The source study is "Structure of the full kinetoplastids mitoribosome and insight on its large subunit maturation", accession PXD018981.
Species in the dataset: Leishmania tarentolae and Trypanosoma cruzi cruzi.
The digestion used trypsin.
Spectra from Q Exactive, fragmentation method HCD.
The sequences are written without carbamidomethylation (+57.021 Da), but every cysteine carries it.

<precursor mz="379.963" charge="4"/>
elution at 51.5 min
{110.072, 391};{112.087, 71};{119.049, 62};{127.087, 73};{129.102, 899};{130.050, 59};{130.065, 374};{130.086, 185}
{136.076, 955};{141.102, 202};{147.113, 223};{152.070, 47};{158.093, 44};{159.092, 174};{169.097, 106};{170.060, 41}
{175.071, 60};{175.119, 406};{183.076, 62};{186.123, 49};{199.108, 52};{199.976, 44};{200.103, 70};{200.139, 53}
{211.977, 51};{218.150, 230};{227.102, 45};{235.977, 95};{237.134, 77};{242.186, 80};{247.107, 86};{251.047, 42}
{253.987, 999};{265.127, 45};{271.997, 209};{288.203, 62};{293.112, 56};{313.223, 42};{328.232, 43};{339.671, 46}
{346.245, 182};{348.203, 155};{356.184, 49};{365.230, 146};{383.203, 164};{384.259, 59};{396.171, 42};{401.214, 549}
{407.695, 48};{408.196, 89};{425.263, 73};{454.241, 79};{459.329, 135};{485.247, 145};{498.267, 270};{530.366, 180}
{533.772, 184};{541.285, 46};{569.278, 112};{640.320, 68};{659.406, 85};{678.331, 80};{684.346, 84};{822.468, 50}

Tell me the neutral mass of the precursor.
1515.823 Da = 4 × (m/z − 1.00728).

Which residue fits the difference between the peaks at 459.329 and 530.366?
Observed 71.037, residue mass 71.037, matched to alanine (A).

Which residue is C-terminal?
Lysine (K)

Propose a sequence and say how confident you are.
{"KVHMAQYEALKAK": 0.99}

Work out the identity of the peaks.
136.076  immonium Y
129.102  y(1)-H2O
110.072  immonium H
218.150  y(2)
147.113  y(1)
130.086  y(1)-NH3
346.245  y(3)
530.366  y(5)
348.203  b(3)-NH3
365.230  b(3)
459.329  y(4)
659.406  y(6)
678.331  b(6)-NH3
384.259  internal ALKA
200.139  y(2)-H2O
822.468  y(7)
339.671  b(6)-NH3²⁺
328.232  y(3)-H2O
313.223  internal ALK